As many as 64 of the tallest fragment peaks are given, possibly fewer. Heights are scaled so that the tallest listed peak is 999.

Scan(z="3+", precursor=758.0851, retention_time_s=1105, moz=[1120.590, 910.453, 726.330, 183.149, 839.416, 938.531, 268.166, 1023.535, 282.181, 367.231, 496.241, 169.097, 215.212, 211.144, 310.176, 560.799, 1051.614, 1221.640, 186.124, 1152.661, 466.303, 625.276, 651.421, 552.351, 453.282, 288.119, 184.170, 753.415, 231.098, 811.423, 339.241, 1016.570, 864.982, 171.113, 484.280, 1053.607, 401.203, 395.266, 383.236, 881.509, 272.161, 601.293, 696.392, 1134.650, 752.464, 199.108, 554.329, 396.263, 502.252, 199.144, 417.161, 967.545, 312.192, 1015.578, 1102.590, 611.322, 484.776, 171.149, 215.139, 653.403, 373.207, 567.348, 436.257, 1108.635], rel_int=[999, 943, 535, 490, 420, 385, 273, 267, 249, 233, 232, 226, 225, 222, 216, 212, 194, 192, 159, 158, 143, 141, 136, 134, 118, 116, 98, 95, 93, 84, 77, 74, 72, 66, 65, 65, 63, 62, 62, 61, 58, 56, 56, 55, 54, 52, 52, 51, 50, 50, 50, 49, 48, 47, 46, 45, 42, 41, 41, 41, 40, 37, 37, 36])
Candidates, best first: {"GKPAVVVTEGITPIAITEGEYK": "very high"}
Elemental formula: C103H170N24O33
Precursor mass error: -1.2 ppm
Precursor neutral mass: 2271.233 Da
Order not fixed by the main ion series: G1-K2, P3-V5, T17-E18, G19-E20, Y21-K22
Peak assignments:
169.097: b2-NH3
171.113: internal AV
171.149: internal VV-CO
183.149: internal PI-CO
186.124: b2
199.108: internal TP
199.144: internal VV
211.144: internal PI
215.139: internal IT
231.098: internal TE
268.166: b6-NH3²⁺
272.161: internal GIT
282.181: internal PIA
288.119: internal TEG
310.176: y2
312.192: internal ITP
367.231: internal PAVV
395.266: internal PIAI
396.263: internal KPAV
401.203: internal TEGI
417.161: internal TEGE
436.257: b5-NH3
453.282: b5
466.303: internal PAVVV
496.241: y4
552.351: b6
560.799: y10²⁺
567.348: internal PAVVVT
611.322: y11²⁺
651.421: b7
726.330: y6
752.464: b8
811.423: y15²⁺
839.416: y7
881.509: b9
910.453: y8
938.531: b10
1023.535: y9
1051.614: b11
1120.590: y10
1134.650: b12-H2O
1152.661: b12
1221.640: y11

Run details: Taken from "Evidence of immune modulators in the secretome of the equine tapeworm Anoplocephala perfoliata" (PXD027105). Sample conditions: organism: Anoplocephala perfoliata; material: excretory-secretory products (culture supernatant of adult worms); medium: supplemented DMEM; time: 5 h in vitro maintenance. Proteolysis: trypsin. Instrument used: Q Exactive HF.